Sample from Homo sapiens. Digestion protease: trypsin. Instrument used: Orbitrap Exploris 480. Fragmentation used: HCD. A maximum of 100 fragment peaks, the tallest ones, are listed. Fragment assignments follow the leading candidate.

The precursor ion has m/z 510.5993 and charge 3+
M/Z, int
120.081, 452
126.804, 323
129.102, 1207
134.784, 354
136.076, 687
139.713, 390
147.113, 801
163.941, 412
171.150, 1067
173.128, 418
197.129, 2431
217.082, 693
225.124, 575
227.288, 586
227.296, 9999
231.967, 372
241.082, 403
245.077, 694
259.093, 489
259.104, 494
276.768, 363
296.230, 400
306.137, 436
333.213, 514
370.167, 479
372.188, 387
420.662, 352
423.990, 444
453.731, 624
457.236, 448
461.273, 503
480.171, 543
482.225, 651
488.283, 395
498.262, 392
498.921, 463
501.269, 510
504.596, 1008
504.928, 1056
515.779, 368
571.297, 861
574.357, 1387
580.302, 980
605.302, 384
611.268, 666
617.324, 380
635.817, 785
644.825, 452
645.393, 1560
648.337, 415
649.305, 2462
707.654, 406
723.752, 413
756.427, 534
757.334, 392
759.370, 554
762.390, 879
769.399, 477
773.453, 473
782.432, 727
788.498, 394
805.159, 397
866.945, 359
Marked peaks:
* 147.113 = y1 +K
* 333.213 = y2 +K[Carboxymethyl]
* 461.273 = y3 +Q
* 574.357 = y4 +L
* 645.393 = y5 +A
* 773.453 = y6 +Q
* 515.779 = y8(2+) +EQ
* 580.302 = y9(2+) +E
* 644.825 = y10(2+) +E
* 757.334 = b6
* 129.102 = y1-H2O
* 756.427 = y6-NH3
* 571.297 = y9-H2O(2+)
* 635.817 = y10-H2O(2+)
* 225.124 = b2-NH3
* 482.225 = b4-H2O
* 611.268 = b5-H2O
* 504.596 = p-H2O(3+)
* 504.928 = p-NH3(3+)
Top candidate: QLEEEQQALQK[Carboxymethyl]K - more likely than not